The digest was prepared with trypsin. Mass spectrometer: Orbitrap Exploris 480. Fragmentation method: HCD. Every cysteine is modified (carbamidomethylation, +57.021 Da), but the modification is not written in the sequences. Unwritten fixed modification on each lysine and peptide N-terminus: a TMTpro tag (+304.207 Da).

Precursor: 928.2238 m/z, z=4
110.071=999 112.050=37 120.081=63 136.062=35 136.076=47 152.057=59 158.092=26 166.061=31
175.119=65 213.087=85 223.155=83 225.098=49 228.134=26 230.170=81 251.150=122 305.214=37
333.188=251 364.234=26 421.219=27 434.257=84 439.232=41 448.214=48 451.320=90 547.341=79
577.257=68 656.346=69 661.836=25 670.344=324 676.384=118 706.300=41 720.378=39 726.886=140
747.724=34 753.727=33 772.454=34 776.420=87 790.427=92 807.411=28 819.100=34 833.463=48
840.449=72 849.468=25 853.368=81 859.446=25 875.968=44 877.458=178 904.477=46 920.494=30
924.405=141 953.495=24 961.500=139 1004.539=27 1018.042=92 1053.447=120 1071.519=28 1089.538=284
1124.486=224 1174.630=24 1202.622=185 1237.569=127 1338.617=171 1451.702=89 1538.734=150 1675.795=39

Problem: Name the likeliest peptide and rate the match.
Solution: ELENSPDIHIVQAGNLHSLTIAEAFEEDTGR (firm, 99%)

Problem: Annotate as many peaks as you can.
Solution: 110.07 imm H, 120.08 imm F, 158.09 y1-NH3, 175.12 y1, 213.09 int. PD, 223.16 int. IH-CO, 225.10 int. HS, 228.13 int. VQ, 251.15 int. IH, 305.21 cleaved tag, 333.19 y3, 364.23 int. IHI, 434.26 b1, 439.23 int. HSLT, 448.21 y4, 547.34 b2, 577.26 y5, 661.84 b9-NH3 2+, 670.34 b9 2+, 676.38 b3, 706.30 y6, 726.89 b10 2+, 753.73 b18 3+, 776.42 b11 2+, 790.43 b4, 840.45 b12 2+, 849.47 a5, 853.37 y7, 859.45 b5-H2O, 875.97 b13 2+, 877.46 b5, 904.48 b14 2+, 924.41 y8, 961.50 b15 2+, 1018.04 b16 2+, 1053.45 y9, 1071.52 b7-H2O, 1089.54 b7, 1124.49 y10, 1174.63 a8, 1202.62 b8, 1237.57 y11, 1338.62 y12, 1451.70 y13, 1538.73 y14, 1675.80 y15

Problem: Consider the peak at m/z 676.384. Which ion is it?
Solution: The ion b3 accounts for m/z 676.384: the first 3 residues (ELE), charge 1+.

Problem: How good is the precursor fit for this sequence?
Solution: Compared with the calculated m/z (928.2212), the error amounts to +2.8 ppm.

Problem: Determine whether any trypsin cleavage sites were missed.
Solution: None were missed.